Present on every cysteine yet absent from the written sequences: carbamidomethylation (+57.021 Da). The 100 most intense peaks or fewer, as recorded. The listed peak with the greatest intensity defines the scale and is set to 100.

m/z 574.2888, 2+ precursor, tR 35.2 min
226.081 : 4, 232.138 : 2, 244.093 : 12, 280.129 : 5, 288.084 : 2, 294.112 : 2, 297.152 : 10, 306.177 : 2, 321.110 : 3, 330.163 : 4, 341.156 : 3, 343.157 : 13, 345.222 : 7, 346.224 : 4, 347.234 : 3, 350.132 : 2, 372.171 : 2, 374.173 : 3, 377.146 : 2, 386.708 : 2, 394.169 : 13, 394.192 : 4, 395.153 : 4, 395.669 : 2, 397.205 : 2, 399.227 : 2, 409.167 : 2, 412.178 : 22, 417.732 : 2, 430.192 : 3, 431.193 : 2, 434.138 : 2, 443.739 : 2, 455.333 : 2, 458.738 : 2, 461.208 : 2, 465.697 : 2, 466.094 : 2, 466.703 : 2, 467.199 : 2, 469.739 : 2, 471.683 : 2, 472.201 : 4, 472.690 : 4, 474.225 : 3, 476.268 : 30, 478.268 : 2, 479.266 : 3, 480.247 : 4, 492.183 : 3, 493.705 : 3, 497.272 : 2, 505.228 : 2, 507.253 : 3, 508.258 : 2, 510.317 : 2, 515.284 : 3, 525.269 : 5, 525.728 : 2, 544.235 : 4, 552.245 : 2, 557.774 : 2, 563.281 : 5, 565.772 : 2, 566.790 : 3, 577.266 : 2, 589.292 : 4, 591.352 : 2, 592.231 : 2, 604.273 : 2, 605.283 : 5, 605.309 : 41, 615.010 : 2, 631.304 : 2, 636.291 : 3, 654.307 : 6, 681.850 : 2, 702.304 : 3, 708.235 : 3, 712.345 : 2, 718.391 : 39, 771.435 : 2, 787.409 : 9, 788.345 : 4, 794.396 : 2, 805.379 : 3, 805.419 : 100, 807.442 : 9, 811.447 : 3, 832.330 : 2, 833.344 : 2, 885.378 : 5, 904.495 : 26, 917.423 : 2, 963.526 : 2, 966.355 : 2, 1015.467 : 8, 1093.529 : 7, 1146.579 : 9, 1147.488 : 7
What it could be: {"ENVSLEMLGR": "99%"}
Modified residues: none
Elemental formula: C47H82N14O17S
Precursor error: -6.3 ppm
Share of listed intensity explained: 57%
Bonds covered: 7 of 9
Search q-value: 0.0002
Protein match: Chaperonin GroEL (groEL, B8H163)
Neutral mass: 1146.563 Da
Fragment matches: 226.081 -> b(2)-H2O, 232.138 -> y(2), 244.093 -> b(2), 330.163 -> int(SLE), 343.157 -> b(3), 345.222 -> y(3), 374.173 -> int(LEM), 412.178 -> b(4)-H2O, 430.192 -> b(4), 431.193 -> int(EMLG), 443.739 -> y(8)-H2O²⁺, 461.208 -> int(SLEM), 476.268 -> y(4), 525.269 -> b(5)-H2O, 565.772 -> precursor-NH3²⁺, 605.309 -> y(5), 654.307 -> b(6)-H2O, 718.391 -> y(6), 787.409 -> y(7)-H2O, 805.419 -> y(7), 904.495 -> y(8)

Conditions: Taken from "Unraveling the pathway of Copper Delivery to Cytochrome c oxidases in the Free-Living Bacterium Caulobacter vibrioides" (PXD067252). Sample: Caulobacter vibrioides NA1000. Recorded for this sample: strain: NA1000; material: whole cells. Proteolysis: trypsin. Data were collected on timsTOF Pro.